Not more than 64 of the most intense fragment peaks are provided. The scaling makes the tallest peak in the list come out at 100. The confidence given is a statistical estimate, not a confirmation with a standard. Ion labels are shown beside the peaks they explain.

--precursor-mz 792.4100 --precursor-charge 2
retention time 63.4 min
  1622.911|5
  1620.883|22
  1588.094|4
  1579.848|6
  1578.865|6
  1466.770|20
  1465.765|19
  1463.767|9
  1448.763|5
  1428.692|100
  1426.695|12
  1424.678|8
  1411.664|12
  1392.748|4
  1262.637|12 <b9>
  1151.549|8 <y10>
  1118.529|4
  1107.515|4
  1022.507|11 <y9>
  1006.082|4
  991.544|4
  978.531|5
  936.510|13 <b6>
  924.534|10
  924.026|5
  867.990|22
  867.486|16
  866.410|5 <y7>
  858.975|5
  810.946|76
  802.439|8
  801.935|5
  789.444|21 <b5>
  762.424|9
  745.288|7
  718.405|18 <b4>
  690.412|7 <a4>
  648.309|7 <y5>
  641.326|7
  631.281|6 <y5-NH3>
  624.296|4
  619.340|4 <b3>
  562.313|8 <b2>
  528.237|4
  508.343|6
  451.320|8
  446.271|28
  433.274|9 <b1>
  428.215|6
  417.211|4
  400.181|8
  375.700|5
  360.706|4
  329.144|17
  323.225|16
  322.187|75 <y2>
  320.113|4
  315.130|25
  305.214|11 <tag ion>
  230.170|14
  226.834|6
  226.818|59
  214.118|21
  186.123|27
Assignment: (tmtpro)-QQ(deam)GVAFPNDFR
Posterior probability: 0.99
Also possible: none in contention
Modified residues: a TMTpro tag on the N-terminus and deamidation on Q2 | Chemical formula: C65[13C]7H107N17[15N]2O21 | Calculated monoisotopic mass: 1582.8064 Da | Share of listed intensity explained: 24% | Bonds covered: 7 of 10 | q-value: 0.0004 | Precursor neutral mass: 1582.805 Da | Stretches of unproven order: P7-D9, F10-R11

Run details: The proteins underwent trypsin digestion. MS/MS acquired on Orbitrap Fusion Lumos.